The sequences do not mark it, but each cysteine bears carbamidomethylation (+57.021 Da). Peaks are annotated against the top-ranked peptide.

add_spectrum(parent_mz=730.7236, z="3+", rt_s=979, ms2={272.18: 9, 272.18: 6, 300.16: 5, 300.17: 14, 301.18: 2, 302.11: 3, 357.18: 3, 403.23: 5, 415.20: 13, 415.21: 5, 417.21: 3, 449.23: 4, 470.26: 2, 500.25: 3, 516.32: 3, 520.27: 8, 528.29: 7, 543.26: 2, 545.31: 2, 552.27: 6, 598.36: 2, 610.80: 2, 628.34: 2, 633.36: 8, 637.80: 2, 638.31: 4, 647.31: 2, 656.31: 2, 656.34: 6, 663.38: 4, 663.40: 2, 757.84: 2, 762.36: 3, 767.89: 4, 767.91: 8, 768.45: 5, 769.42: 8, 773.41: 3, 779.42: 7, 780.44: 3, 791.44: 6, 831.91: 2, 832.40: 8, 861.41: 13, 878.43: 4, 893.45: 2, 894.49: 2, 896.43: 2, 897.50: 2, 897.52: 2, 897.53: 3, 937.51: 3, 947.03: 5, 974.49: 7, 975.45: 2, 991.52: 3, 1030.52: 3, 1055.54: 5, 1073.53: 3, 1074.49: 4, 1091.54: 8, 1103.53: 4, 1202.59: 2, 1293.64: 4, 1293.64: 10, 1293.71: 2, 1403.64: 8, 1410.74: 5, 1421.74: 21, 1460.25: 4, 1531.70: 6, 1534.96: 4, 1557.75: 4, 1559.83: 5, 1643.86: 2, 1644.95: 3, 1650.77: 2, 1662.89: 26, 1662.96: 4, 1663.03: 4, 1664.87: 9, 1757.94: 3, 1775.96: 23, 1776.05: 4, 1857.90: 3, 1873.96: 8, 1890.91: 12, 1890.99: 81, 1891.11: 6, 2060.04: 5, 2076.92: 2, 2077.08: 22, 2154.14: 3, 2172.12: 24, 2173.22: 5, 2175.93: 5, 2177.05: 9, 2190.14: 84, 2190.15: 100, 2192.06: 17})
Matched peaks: [(2190.15, "p"), (1890.99, "y17"), (1662.89, "y15"), (1775.96, "y16"), (2077.08, "y18"), (1421.74, "y13"), (300.17, "b2"), (415.20, "b3"), (1293.64, "y12"), (272.18, "a2"), (1873.96, "y17-NH3"), (769.42, "b6"), (633.36, "y6"), (520.27, "y5"), (767.91, "y14(2+)"), (779.42, "b13(2+)"), (656.34, "b5"), (1410.74, "b12"), (2060.04, "y18-NH3"), (638.31, "y12-H2O(2+)"), (449.23, "y4"), (1757.94, "y16-H2O"), (1030.52, "y18-NH3(2+)"), (357.18, "int. DLQ"), (470.26, "int. DLQL"), (897.52, "b7")]
Plausible peptides:
  LWDLQLKPQSSNFLASNTK	0.99
Theoretical neutral mass: 2189.1481 Da
Precursor mass error: +0.4 ppm
Backbone bonds with an ion: 11 of 18

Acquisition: The proteins had been digested by trypsin. The spectra come from autoflex, and fragmentation was by CID.